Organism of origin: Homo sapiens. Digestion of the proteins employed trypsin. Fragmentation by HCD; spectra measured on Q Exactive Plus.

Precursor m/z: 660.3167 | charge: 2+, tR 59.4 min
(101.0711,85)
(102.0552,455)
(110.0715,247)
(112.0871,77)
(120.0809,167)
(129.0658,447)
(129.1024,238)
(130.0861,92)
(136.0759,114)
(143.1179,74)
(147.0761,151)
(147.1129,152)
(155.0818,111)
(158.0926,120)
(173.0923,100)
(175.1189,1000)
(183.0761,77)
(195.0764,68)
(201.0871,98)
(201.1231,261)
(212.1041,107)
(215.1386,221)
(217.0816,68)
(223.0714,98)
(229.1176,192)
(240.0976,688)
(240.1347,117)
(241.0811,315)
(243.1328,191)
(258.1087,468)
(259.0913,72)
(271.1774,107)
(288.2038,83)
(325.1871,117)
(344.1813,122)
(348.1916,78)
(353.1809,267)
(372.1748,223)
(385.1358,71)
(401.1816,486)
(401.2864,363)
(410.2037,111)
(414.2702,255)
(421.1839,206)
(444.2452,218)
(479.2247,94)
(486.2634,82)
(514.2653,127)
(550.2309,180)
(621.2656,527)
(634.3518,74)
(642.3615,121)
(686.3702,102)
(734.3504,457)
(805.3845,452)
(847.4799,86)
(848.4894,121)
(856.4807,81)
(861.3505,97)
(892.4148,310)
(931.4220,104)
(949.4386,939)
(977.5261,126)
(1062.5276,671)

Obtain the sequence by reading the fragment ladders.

Precursor neutral mass is 1318.619 Da (m/z 660.3167, charge state 2+).

y series from the C-terminal end, starting value H2O + H+ (19.018):
y1 175.1189: +156.1011 = R
y3 421.1839: +246.0650 = tentatively D + M, order unknown
y4 550.2309: +129.0470 = E
y5 621.2656: +71.0347 = A
y6 734.3504: +113.0848 = L/I
y7 805.3845: +71.0341 = A
y8 892.4148: +87.0303 = S
y9 949.4386: +57.0238 = G
y10 1062.5276: +113.0890 = L/I
Intact peptide (MH+) less the final y ion: 257.10 = tentatively A + W, or C(+57.02) + P, or E + Q, order unknown

From these steps alone: [257.10 Da]LGSALAE[246.0650 Da]R. L = Leu or Ile.

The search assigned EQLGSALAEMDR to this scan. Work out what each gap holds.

257.10 = EQ (calculated 257.101)
246.0650 = MD (calculated 246.067)
Its calculated mass is 1318.619 Da, and the precursor gives 1318.619.

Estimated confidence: 0.99
Fragment annotation: y1 = 175.1189, y9 = 949.4386, b2-H2O = 240.0976, y10 = 1062.5276, y5 = 621.2656, b2 = 258.1087, y6 = 734.3504, a1 = 102.0552, y7 = 805.3845, b2-NH3 = 241.0811, y8 = 892.4148, b3-H2O = 353.1809, y3 = 421.1839, y4 = 550.2309, y1-NH3 = 158.0926, b4-H2O = 410.2037, y9-H2O = 931.4220, AE-CO internal = 173.0923, AE internal = 201.0871, Imm-Q = 101.0711, Imm-R-NH3 = 112.0871, AE-H2O internal = 183.0761